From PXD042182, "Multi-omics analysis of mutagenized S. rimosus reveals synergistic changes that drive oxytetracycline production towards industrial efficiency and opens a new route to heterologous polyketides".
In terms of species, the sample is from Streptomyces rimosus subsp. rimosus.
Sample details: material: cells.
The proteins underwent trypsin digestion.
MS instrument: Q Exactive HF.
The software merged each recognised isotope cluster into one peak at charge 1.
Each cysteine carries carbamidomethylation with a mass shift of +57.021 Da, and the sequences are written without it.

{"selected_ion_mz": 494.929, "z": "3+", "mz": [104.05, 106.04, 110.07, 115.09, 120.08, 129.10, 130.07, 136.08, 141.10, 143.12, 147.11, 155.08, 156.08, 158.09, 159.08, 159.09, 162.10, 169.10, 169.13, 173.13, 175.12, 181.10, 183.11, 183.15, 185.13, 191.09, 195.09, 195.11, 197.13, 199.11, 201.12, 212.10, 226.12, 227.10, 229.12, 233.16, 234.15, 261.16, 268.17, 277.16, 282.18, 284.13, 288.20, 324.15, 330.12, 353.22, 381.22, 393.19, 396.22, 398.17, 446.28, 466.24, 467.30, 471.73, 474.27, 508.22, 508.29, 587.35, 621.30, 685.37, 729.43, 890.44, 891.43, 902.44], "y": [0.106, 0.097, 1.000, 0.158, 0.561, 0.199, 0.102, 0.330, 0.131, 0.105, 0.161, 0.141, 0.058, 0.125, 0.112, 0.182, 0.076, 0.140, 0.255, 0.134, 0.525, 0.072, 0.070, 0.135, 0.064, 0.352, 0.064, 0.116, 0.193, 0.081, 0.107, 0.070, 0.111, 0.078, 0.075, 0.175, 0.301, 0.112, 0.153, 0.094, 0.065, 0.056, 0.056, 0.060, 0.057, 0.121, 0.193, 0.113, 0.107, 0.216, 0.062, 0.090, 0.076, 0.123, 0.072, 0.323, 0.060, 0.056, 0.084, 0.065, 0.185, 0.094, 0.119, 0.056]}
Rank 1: LDHLVGNLLDMSR, 90%
Modified residues: none
Molecular formula: C63H107N19O20S
Bonds covered: 5 of 12
Ions assigned: immonium H = 110.07 | y1 = 175.12 | y4 = 508.22 | y1-NH3 = 158.09 | y3 = 393.19 | a2 = 201.12 | immonium M = 104.05 | y5 = 621.30 | b2 = 229.12